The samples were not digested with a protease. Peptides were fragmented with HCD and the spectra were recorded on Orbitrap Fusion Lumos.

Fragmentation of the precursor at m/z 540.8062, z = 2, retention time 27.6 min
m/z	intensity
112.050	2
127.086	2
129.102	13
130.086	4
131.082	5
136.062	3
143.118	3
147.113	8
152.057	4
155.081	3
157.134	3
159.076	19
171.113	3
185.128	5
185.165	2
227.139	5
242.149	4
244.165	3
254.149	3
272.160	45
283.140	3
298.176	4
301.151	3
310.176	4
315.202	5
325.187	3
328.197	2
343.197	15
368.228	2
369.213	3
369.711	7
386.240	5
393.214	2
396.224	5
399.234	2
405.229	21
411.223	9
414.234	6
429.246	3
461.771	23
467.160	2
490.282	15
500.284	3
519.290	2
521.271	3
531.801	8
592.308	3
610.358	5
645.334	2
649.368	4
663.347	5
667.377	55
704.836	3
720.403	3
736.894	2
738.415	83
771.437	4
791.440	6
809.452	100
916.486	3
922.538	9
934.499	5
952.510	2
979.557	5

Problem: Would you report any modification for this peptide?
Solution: No, none to report.

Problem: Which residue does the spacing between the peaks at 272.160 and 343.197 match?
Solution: The distance between the peaks is 71.037, which fits the residue mass of alanine (A), 71.037.

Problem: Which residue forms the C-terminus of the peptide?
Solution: K, that is, lysine.

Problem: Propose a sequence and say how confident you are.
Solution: TGLAAGAKTYK
Estimated probability: 99%

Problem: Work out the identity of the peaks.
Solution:
147.11 y1 +K
310.18 y2 +Y
411.22 y3 +T
610.36 y5 +AK
667.38 y6 +G
738.42 y7 +A
369.71 y7^2+
809.45 y8 +A
405.23 y8^2+
922.54 y9 +L
461.77 y9^2+
979.56 y10 +G
490.28 y10^2+
159.08 b2 +TG
272.16 b3 +L
343.20 b4 +A
414.23 b5 +A
771.44 b9
934.50 b10 +Y
129.10 y1-18
130.09 y1-17
393.21 y3-18
649.37 y6-18
720.40 y7-18
791.44 y8-18
254.15 b3-18
325.19 b4-18
396.22 b5-18
916.49 b10-18
131.08 a2
244.17 a3
315.20 a4
386.24 a5
531.80 p-18^2+
143.12 int. GL-28
157.13 int. LA-28
171.11 int. GL
185.13 int. LA
242.15 int. GLA
328.20 int. AGAK

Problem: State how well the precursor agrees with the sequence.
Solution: Compared with the calculated m/z (540.8060), the error amounts to +0.3 ppm.

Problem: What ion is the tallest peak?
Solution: m/z 809.452 is assigned as y8, that is, the last 8 residues (AAGAKTYK), charge 1+.